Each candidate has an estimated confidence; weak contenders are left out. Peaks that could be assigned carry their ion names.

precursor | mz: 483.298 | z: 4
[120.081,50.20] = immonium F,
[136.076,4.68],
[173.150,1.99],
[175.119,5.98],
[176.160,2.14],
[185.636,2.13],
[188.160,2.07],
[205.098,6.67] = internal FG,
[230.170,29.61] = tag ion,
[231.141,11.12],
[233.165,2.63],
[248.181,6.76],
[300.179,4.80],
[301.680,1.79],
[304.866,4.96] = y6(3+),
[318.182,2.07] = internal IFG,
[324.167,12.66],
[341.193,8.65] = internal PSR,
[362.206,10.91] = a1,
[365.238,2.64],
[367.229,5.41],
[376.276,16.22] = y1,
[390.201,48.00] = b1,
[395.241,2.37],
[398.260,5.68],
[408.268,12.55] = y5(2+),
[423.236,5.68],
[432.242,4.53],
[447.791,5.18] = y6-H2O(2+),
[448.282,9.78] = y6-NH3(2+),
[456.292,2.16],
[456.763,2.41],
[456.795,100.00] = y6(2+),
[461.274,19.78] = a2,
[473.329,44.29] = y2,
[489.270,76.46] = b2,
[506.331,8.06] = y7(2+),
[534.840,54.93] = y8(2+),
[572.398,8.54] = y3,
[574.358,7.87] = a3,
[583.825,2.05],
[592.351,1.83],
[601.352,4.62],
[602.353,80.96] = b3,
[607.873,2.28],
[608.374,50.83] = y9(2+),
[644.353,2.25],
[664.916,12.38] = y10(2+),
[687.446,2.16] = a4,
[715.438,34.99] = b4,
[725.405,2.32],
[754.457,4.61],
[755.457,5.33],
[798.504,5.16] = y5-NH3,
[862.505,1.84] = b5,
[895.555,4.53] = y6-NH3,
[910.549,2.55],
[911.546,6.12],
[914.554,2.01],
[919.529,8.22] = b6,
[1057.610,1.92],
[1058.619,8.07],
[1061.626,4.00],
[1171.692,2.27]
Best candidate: [+229.1629]-C[+57.0215]VLIFGVPSRVPK[+229.1629]
Certainty: high, 99%
Elemental formula: C84[13C]8H154N20[15N]2O20S | Calculated monoisotopic mass: 1929.1640 Da | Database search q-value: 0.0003 | Source protein: Delta-aminolevulinic acid dehydratase (ALAD, P13716) | Residues: 75-87 | Species: Homo sapiens | Neutral mass: 1929.163 Da | Residues whose order the peaks leave open: S9-R10

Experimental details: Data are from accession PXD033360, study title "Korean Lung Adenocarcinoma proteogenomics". Sampled organism(s): Homo sapiens. The sample: material: lung tissue; clinical group: never-smoker lung adenocarcinoma without EGFR or ALK alteration; extract: tryptic peptides, high-pH reversed-phase fraction, global proteome; fraction: 8. Protease: trypsin. Mass spectrometer Q Exactive, fragmentation HCD.